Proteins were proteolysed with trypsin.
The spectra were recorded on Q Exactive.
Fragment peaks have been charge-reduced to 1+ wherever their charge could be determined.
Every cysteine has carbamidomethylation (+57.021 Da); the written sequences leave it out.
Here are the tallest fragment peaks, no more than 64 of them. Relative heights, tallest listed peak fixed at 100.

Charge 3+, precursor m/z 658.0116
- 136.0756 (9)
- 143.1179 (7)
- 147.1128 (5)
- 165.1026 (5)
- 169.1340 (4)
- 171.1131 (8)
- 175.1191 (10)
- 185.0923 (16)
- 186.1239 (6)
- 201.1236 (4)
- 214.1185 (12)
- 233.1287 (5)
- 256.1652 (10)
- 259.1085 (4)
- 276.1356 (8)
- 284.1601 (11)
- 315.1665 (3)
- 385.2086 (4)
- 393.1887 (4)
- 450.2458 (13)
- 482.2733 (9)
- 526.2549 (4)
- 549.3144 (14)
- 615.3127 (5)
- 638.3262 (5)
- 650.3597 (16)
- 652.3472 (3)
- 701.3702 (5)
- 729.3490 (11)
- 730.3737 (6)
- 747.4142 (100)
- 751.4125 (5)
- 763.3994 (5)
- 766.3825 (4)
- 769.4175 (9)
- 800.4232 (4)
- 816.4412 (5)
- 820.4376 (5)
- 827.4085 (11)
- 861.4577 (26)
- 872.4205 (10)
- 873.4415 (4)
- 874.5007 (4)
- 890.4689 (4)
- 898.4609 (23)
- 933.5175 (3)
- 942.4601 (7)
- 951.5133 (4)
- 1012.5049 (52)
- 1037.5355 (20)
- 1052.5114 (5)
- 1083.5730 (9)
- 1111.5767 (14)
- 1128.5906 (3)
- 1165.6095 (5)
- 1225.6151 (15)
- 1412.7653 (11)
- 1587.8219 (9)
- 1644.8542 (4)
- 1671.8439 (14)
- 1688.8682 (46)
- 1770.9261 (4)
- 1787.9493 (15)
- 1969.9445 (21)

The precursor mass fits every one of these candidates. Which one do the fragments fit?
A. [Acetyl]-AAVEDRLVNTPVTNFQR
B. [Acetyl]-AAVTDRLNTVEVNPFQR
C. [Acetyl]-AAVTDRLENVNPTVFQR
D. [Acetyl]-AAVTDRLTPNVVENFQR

The answer is C. A count of matched b and y ions gives 8 for A, 10 for B, 17 for C and 9 for D.

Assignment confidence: very high, 99%
Matched peaks:
  175.1191 y1+
  450.2458 y3+
  549.3144 y4+
  650.3597 y5+
  747.4142 y6+
  861.4577 y7+
  1587.8219 y13+
  1688.8682 y14+
  1787.9493 y15+
  185.0923 b2+
  284.1601 b3+
  385.2086 b4+
  769.4175 b7+
  898.4609 b8+
  1012.5049 b9+
  1111.5767 b10+
  1225.6151 b11+
  1671.8439 y14-NH3+
  1770.9261 y15-NH3+
  638.3262 b6-H2O+
  751.4125 b7-H2O+
  256.1652 a3+
  1083.5730 a10+
  143.1179 int AV-CO
  171.1131 int AV
  186.1239 int NV-CO
  201.1236 int VT
  214.1185 int NV
  276.1356 int FQ